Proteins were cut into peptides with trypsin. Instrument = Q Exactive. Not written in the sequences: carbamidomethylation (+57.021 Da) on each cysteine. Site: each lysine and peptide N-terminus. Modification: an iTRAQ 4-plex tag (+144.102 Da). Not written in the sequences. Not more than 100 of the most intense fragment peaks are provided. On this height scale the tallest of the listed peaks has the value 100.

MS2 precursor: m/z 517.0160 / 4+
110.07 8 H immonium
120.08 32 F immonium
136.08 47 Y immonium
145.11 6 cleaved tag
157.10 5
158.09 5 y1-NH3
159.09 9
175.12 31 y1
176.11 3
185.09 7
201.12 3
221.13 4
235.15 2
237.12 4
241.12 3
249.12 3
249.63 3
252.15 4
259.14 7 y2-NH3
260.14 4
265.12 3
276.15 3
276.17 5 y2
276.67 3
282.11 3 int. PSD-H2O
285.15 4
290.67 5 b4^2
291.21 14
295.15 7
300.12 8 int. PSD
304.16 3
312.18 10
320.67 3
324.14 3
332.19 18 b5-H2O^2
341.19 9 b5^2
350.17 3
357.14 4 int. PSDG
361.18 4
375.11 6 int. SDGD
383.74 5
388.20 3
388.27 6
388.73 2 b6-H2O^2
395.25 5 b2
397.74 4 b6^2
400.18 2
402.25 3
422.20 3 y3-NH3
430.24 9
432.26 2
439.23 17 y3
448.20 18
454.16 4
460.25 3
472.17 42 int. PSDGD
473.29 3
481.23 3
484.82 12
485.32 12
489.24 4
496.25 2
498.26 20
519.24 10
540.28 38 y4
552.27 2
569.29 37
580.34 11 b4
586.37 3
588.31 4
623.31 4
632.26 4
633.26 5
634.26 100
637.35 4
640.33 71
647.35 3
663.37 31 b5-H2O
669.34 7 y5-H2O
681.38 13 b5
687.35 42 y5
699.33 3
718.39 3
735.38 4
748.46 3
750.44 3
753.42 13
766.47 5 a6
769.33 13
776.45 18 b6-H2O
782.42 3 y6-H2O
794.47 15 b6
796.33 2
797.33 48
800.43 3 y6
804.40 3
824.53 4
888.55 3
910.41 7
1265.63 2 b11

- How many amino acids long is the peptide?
  17 residues.

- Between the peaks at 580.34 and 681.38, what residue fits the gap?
  Subtraction gives 101.04, which matches the residue mass of threonine (T) (101.05).

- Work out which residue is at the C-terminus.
  Arginine [R].

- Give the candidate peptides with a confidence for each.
  IHGQTIPSDGDIFTYTR
Reliability: 0.99
Alternatives: none